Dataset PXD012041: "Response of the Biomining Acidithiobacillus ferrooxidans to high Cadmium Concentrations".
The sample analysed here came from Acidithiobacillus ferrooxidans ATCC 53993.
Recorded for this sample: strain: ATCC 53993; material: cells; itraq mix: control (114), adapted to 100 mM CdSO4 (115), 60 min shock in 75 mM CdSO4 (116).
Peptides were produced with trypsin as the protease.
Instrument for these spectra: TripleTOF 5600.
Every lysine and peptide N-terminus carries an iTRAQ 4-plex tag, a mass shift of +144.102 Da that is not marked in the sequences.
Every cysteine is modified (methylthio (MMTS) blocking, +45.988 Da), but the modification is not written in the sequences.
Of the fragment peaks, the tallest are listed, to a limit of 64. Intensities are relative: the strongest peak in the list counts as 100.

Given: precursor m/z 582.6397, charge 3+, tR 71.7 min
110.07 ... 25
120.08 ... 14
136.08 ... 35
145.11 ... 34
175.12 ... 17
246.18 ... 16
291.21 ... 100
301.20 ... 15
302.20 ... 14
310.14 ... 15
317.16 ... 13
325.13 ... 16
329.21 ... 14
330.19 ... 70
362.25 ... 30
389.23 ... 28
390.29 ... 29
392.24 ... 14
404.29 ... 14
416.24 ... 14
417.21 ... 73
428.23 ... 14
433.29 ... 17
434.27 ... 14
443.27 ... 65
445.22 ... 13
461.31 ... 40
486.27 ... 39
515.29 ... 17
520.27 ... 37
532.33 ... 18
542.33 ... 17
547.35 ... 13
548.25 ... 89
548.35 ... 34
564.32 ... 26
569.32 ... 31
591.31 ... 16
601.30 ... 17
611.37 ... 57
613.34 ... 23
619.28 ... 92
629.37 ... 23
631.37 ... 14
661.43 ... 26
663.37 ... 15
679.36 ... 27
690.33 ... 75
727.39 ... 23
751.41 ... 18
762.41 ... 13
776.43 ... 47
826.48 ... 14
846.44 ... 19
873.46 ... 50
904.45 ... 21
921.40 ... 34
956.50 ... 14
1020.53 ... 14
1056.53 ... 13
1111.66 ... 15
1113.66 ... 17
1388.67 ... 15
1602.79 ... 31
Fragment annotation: y1 +K (291.21), y2 +A (362.25), y3 +A (433.29), y4 +M (564.32), y5 +D (679.36), b2 +GQ (330.19), b3 +I (443.27), b4 +V (542.33), b5 +S (629.37), b7 +PM(ox) (873.46), y7-H2O²⁺ (428.23), y8-CH4SO (956.50), b5-H2O (611.37), a2 (302.20), intact tag (145.11)
Rank 1: GQIVSPM(ox)PPDMAAK (prob. 99%)
PTMs: oxidation on M7 | Elemental formula: C70[13C]6H128N18[15N]2O22S2 | Explained intensity: 31% | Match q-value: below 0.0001 | Protein match: Cytochrome c1 (petC, Q9KIW2) | Location: 91-104 | Observed mass: 1744.897 Da